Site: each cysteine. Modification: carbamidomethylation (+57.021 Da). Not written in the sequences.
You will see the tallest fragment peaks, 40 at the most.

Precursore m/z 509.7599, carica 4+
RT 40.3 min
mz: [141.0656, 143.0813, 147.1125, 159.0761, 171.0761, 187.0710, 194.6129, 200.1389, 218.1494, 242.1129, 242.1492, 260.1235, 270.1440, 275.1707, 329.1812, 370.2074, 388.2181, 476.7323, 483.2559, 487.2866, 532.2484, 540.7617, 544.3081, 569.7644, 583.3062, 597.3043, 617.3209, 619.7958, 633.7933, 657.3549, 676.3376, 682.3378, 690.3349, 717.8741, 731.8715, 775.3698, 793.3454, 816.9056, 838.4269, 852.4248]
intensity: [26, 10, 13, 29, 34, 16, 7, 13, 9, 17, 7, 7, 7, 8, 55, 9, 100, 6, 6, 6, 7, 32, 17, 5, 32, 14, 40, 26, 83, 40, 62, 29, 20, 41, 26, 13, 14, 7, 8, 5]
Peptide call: GEP[+15.9949]GPRGERGEAGIP[+15.9949]GVP[+15.9949]GAK (leaning, 70%)
Precursor neutral mass: 2035.010 Da
Labelled peaks: [(388.22, "y4"), (633.79, "b13^2"), (329.18, "y7^2"), (617.32, "y19^3"), (657.35, "y7"), (171.08, "internal-P[+15.9949]G"), (159.08, "a2"), (690.33, "b14^2"), (242.11, "internal-P[+15.9949]GA"), (544.31, "y6"), (187.07, "b2"), (147.11, "y1"), (775.37, "b16^2"), (200.14, "y2-H2O"), (143.08, "internal-P[+15.9949]G-CO"), (218.15, "y2"), (370.21, "y4-H2O"), (275.17, "y3"), (270.14, "internal-P[+15.9949]GV"), (242.15, "internal-AGI"), (194.61, "y4^2"), (476.73, "b9^2"), (487.29, "y5"), (569.76, "b11^2")]

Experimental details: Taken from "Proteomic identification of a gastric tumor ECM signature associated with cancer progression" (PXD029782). Source species: Homo sapiens. Sample conditions: material: normal distant gastric mucosa ECM (decellularized); clinical group: gastric adenocarcinoma patient. The protease here was trypsin. Instrument and fragmentation method: Q Exactive, HCD.